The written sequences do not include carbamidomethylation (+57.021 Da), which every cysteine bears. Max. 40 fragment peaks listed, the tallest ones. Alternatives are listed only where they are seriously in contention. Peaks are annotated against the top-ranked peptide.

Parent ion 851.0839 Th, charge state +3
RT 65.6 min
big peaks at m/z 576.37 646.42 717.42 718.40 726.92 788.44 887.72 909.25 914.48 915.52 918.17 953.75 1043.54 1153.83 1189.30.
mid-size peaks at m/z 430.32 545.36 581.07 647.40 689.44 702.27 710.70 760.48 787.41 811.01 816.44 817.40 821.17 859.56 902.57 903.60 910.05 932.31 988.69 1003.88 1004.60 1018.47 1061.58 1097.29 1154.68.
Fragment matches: {"717.42": "y7", "914.48": "b9", "909.25": "b17-H2O^2+", "953.75": "b18^2+", "1153.83": "b22^2+", "646.42": "y6", "718.40": "y7 M+1", "1189.30": "b23^2+", "1043.54": "b10-H2O", "918.17": "b17^2+", "915.52": "b9 M+1", "545.36": "y5", "1018.47": "y10", "581.07": "b11^2+", "817.40": "b8", "1061.58": "b20^2+ or b10", "1097.29": "b21^2+", "1003.88": "b19^2+", "430.32": "y4", "816.44": "y8", "647.40": "y6 M+1"}
Proposed peptide: DGGDETKNPM[Oxidation]VIFIDSVATDAIAR
ID confidence: 0.99
Modifications: oxidation on M10
Chemical formula: C108H175N29O40S
Calculated monoisotopic mass: 2550.2272 Da
Precursor mass error: +1.1 ppm
Bonds covered: 12 of 23
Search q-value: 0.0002
Precursor neutral mass: 2550.230 Da
Residues the ladder does not order: D1-N8, M10-V11, I12-I14, D15-S16

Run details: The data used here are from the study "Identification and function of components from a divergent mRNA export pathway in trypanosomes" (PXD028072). The sample was obtained from Trypanosoma cruzi Dm28c. Proteolytic enzyme: trypsin. Spectra were acquired on LTQ Orbitrap XL ETD. Fragments were measured at unit resolution, so match them within 0.5 m/z.